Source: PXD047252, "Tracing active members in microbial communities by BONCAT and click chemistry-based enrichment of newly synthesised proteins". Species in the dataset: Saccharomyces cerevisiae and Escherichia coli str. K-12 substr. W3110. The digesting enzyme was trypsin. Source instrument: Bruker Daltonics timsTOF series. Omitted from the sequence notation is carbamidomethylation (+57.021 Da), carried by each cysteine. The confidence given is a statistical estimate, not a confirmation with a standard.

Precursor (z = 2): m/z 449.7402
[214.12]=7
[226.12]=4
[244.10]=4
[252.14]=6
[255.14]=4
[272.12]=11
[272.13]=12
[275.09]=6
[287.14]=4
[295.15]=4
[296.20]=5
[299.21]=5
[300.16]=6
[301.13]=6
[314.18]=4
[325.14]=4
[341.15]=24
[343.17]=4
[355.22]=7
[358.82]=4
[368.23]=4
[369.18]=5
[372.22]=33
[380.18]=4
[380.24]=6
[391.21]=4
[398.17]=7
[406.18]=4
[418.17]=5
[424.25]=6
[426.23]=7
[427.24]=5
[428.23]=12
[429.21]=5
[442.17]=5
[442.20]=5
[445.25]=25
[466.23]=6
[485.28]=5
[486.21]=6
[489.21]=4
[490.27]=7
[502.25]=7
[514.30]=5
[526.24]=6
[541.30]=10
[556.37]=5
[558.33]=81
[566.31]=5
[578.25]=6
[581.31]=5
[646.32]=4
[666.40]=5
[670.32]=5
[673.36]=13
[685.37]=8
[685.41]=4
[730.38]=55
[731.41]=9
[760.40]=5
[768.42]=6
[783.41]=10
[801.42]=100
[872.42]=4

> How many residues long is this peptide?
10 residues.

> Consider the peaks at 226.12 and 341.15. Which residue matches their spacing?
A residue mass of 115.03, that of aspartate (D), matches the observed gap of 115.03.

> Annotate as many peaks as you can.
445.25 y5; 558.33 y6; 673.36 y7; 730.38 y8; 801.42 y9; 226.12 b3; 341.15 b4; 272.13 y3-NH3; 428.23 y5-NH3; 541.30 y6-NH3; 783.41 y9-H2O; 214.12 int(GVG)

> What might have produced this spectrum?
#1 PAGDIGVGGR, near certain

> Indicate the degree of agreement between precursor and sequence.
The calculated m/z comes out at 449.7407, for an error of -1.1 ppm.

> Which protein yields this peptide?
NADP-specific glutamate dehydrogenase 1 (GDH1, P07262, Saccharomyces cerevisiae), residues 147 to 156 (shared; other genes: 2).

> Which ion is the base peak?
The peak at m/z 801.42 is y9: the last 9 residues (AGDIGVGGR), charge 1+.

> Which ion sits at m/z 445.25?
At m/z 445.25: y5, corresponding to the last 5 residues (GVGGR), charge 1+.